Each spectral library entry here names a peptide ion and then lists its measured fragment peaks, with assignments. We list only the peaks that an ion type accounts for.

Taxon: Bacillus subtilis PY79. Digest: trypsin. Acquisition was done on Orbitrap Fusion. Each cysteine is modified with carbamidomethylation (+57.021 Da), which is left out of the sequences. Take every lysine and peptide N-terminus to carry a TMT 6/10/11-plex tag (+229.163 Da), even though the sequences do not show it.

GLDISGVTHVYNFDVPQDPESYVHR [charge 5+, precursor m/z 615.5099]
887.439=100 <y7>
515.304=55 <b3>
972.558=44 <b8>
1109.617=39 <b9>
1208.684=26 <b10>
1002.466=25 <y8>
110.072=25 <imm H>
954.547=21 <b8-H2O>
661.344=21 <y5>
341.147=21 <int(PQD)>
1091.607=19 <b9-H2O>
871.511=19 <b7>
1227.579=19 <y10>
120.081=18 <imm F>
772.443=17 <b6>
1485.794=17 <b12>
1747.889=16 <b14>
628.389=14 <b4>
1081.621=12 <a9>
1371.750=11 <b11>
175.119=11 <y1>
226.119=11 <int(PQ)>
411.248=9 <y3>
790.386=9 <y6>
136.076=8 <imm Y>
312.179=8 <y2>
1130.524=8 <y9>
574.312=6 <y4>
1180.692=6 <a10>
870.417=6 <y7-NH3>
715.421=6 <b5>
1113.499=6 <y9-NH3>
230.171=6 <tag ion>
843.516=6 <a7>
198.124=5 <int(PQ-CO)>
400.277=5 <b2>
338.183=4 <int(VTH)>
295.152=4 <y2-NH3>
1730.869=4 <b14-NH3>
244.094=4 <int(QD)>
237.135=4 <int(HV)>
754.432=4 <b6-H2O>
1457.799=4 <a12>
1632.863=4 <b13>
227.103=3 <int(PE)>
239.115=3 <int(TH)>
869.429=3 <y7-H2O>
697.409=3 <b5-H2O>
287.193=3 <b1>
209.140=3 <int(HV-CO)>
985.444=3 <y8-NH3>
How sure: 99%